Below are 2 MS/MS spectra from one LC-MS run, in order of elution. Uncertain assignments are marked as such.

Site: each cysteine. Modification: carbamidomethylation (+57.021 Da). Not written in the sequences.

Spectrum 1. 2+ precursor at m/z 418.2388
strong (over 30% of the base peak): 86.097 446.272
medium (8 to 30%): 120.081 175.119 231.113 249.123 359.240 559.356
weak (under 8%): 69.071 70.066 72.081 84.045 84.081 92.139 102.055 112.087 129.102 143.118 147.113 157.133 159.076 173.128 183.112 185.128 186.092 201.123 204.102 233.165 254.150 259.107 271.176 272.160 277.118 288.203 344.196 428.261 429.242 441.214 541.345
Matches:
1. EFISAIR (0.85)
Calculated monoisotopic mass: 834.4600 Da; Protein: Ion-translocating oxidoreductase complex subunit C (rnfC, A3DI53); Order not shown by the fragments: E1-F2
Fragment ions: imm E-H2O at 84.045 | imm L/I at 86.097 | a1 at 102.055 | imm R-NH3 at 112.087 | imm F at 120.081 | int(AI-CO) at 157.133 | int(SA) at 159.076 | int(IS-CO) at 173.128 | y1 at 175.119 | int(IS-H2O) at 183.112 | int(AI) at 185.128 | int(IS) at 201.123 | a2 at 249.123 | int(ISA-H2O) at 254.150 | b2-H2O at 259.107 | y2-NH3 at 271.176 | int(ISA) at 272.160 | b2 at 277.118 | y2 at 288.203 | y3 at 359.240 | y4-H2O at 428.261 | y4-NH3 at 429.242 | y4 at 446.272 | y5-H2O at 541.345 | y5 at 559.356

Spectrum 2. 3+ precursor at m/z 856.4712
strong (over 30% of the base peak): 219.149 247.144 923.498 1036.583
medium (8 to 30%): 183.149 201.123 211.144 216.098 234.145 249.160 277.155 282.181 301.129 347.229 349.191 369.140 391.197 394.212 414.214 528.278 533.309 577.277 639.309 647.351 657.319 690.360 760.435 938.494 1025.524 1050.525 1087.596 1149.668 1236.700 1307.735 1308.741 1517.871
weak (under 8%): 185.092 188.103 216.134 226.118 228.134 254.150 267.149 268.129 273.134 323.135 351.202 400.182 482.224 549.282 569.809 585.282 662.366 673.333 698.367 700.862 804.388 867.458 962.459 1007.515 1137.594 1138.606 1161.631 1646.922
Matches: unidentified

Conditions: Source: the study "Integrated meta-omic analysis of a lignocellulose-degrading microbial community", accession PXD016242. Sample conditions: organism: SEM1b microbial consortium (Ruminiclostridium thermocellum, Coprothermobacter proteolyticus, Methanothermobacter thermautotrophicus and others); material: cells from culture; medium: spruce cellulose medium; time: 23 h. For digestion, trypsin was used. Acquisition details: instrument Q Exactive, fragmentation HCD.